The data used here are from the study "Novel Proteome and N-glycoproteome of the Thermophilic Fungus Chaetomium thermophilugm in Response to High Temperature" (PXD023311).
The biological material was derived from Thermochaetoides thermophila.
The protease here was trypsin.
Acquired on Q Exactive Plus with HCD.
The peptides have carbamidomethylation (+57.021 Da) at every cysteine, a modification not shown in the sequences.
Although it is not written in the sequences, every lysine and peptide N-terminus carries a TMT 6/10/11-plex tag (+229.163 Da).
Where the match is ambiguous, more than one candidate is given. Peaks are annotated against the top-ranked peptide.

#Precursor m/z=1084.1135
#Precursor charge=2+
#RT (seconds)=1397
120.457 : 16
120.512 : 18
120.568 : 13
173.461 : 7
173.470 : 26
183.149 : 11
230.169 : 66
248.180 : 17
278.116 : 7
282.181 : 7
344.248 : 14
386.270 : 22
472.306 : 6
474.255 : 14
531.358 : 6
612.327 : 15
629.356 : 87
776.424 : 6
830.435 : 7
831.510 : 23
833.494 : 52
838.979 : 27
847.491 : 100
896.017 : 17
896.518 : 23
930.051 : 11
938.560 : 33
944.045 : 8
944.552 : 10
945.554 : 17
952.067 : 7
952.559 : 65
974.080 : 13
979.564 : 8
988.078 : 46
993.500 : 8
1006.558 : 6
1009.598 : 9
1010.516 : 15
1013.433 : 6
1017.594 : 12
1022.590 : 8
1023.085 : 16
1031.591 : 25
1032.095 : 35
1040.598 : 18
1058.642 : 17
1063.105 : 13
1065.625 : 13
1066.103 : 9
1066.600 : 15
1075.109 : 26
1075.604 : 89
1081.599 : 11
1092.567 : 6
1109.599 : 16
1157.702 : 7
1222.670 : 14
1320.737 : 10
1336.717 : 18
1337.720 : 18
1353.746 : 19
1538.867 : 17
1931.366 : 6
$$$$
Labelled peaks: intact tag = 230.17 | int(PIA) = 282.18 | b1 = 386.27 | int(NK) = 472.31 | y5 = 474.26 | b3-NH3 = 612.33 | b3 = 629.36 | b4 = 776.42 | b5-NH3 = 830.44 | y6 = 831.51 | b10-NH3(2+) = 838.98 | b10(2+) = 847.49 | b11(2+) = 896.02 | b11(2+)+i = 896.52 | b12-NH3(2+) = 944.05 | b12-NH3(2+)+i = 944.55 | y7 = 945.55 | b12(2+) = 952.56 | b13-NH3(2+) = 979.56 | b13(2+) = 988.08 | b6-NH3 = 993.50 | b6 = 1010.52 | b14-H2O(2+) = 1022.59 | b14-NH3(2+) = 1023.09 | b14(2+) = 1031.59 | b14(2+)+i = 1032.10 | y8 = 1058.64 | prec-H2O(2+) = 1075.11 | prec-NH3(2+) = 1075.60 | a7 = 1081.60 | b7-NH3 = 1092.57 | b7 = 1109.60 | y9 = 1157.70 | b8 = 1222.67 | b9 = 1336.72 | b9+i = 1337.72 | y12 = 1538.87
Call: RQDFAYVLNKPIASS (0.99)
Modifications: only the fixed ones | Calculated mass: 2166.2203 Da | Error: -3.6 ppm | Share of listed intensity explained: 70% | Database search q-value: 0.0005 | Protein's organism: Chaetomium thermophilum